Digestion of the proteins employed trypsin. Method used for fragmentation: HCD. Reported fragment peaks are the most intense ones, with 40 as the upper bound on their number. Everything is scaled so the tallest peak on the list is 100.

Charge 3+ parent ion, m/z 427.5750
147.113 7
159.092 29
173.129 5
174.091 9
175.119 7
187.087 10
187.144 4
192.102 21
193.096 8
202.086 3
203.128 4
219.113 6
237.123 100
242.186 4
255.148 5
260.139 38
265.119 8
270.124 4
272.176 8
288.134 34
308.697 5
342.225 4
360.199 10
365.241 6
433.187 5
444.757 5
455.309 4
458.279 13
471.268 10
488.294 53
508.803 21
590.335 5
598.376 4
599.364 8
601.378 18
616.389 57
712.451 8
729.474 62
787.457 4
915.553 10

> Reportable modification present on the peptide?
No.

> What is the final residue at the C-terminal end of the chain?
K = lysine.

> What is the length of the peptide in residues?
Number of residues: 10.

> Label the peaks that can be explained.
y1 +K (147.113), y4 +GRQ (488.294), y5 +K (616.389), y5^2 (308.697), y6 +L (729.474), y6^2 (365.241), y7 +W (915.553), y7^2 (458.279), y8^2 +T (508.803), y9^2 +Y (590.335), b2 +TY (265.119), y4-17 (471.268), y5-17 (599.364), y6-17 (712.451), a2 (237.123), LK internal (242.186), TW-28 internal (260.139), TW-18 internal (270.124), TW internal (288.134), KGR internal (342.225), LKGR internal (455.309), W immonium (159.092)

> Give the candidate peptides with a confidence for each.
1) TYTWLKGRQK, almost certain, 99%

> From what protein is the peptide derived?
CD109 antigen (CD109, A0A3Q2H3X2), residues 1088 to 1097.

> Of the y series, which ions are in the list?
y1, y4, y5, y6, y7, y8 and y9.

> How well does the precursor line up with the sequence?
The deviation from the calculated m/z of 427.5752 is -0.4 ppm.

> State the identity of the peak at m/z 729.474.
m/z 729.474: y6, the last 6 residues (LKGRQK), charge 1+.